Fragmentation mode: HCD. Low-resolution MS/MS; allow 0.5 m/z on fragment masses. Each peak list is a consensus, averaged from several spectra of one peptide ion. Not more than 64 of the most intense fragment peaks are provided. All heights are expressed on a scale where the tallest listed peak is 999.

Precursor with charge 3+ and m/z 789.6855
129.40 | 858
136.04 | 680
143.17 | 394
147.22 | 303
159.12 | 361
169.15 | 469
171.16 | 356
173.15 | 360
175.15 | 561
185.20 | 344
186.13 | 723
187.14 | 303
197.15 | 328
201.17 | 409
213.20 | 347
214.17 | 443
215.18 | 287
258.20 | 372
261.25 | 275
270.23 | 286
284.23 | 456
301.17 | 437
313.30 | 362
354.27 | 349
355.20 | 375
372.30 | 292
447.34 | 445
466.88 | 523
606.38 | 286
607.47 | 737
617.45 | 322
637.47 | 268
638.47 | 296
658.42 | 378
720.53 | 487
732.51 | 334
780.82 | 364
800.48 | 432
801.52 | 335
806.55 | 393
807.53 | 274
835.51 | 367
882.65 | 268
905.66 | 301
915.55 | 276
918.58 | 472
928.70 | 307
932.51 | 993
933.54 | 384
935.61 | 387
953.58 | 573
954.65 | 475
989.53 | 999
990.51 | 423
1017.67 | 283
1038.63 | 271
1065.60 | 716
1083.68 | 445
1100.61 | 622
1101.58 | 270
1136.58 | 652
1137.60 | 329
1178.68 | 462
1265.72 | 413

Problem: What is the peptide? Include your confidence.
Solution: KFGGDTPYSFMFGPDIC(cam)GDQK 98%

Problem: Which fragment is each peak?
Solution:
m/z 932.51: y8
m/z 136.04: immonium Y
m/z 1136.58: y10
m/z 1100.61: b10
m/z 953.58: b9
m/z 720.53: y6
m/z 447.34: y4
m/z 933.54: y8 M+1
m/z 835.51: y7
m/z 1137.60: y10 M+1
m/z 147.22: y1
m/z 372.30: b4-H2O or y3-H2O
m/z 606.38: b6
m/z 915.55: y8-NH3
m/z 1101.58: b10 M+1